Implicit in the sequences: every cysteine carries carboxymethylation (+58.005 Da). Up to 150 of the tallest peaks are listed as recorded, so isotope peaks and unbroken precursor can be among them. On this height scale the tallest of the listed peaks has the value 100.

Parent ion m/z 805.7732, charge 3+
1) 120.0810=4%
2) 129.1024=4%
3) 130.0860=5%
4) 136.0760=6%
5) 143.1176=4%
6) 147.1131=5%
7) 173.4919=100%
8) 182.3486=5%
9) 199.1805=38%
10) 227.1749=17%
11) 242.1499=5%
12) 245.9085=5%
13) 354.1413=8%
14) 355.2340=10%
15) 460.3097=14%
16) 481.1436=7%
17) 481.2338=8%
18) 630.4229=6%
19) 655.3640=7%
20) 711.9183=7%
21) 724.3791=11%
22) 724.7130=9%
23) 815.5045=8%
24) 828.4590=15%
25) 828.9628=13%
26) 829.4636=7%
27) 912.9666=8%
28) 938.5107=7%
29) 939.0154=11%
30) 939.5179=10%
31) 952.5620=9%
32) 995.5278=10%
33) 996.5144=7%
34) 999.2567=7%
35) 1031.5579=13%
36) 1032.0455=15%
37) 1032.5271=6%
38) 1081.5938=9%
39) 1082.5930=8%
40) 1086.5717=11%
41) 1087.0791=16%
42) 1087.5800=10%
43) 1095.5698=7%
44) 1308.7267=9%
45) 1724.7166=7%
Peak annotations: y1 at 147.11, y4 at 460.31, y6 at 630.42, y8 at 815.50, y9 at 952.56, y10 at 1081.59, y12 at 1308.73, y15^2 at 828.46, y17^2 at 938.51, y18^2 at 995.53, b2 at 227.17, b3 at 355.23, y1-H2O at 129.10, y1-NH3 at 130.09, y20-NH3^2 at 1086.57, a2 at 199.18, int. IQ at 242.15, F immonium at 120.08, Y immonium at 136.08, y15^2 M+1 at 828.96, y15^2 M+2 at 829.46, y17^2 M+1 at 939.02, y17^2 M+2 at 939.52, y10 M+1 at 1082.59, y20-NH3^2 M+1 at 1087.08, y20-NH3^2 M+2 at 1087.58
Candidate sequences:
1. IIQANGYSFINIEHGQAVSLLK 0.99
Modifications: none; Chemical formula: C110H175N29O32; Precursor error: +0.8 ppm; Bonds covered: 12 of 21; Measured neutral mass: 2414.298 Da

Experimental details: Derived from Homo sapiens. Sample details: material: immortalized podocytes, streptavidin pulldown. Digestion: trypsin. The peptides were measured on Orbitrap Fusion.